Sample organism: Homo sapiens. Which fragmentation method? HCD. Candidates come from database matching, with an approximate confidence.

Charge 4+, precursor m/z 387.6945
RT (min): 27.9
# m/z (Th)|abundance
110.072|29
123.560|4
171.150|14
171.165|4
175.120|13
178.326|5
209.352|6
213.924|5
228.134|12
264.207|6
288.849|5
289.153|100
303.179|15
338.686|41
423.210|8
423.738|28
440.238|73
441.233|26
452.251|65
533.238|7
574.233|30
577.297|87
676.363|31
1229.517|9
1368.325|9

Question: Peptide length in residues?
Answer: It contains 15 residues.

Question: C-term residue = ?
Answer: That is arginine (R).

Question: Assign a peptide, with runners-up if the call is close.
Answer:
* SPM[Oxidation]ANGAGAVVHHQR, probability 99%

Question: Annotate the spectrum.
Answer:
ion	m/z
imm H	110.072
y1	175.120
int GAV	228.134
y4++	289.153
y2	303.179
y5++	338.686
y3-NH3	423.210
y7++	423.738
y3	440.238
y8++	452.251
b6	574.233
y4	577.297
y5	676.363

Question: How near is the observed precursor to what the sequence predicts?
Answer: The theoretical value, m/z 387.6928, yields a relative error of +4.3 ppm.

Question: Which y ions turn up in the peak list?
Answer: y1, y2, y3, y4, y5, y7 and y8.

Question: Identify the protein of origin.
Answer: Epsin-3 (EPN3, Q9H201), residues 264 to 278.

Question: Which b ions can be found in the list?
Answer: b6.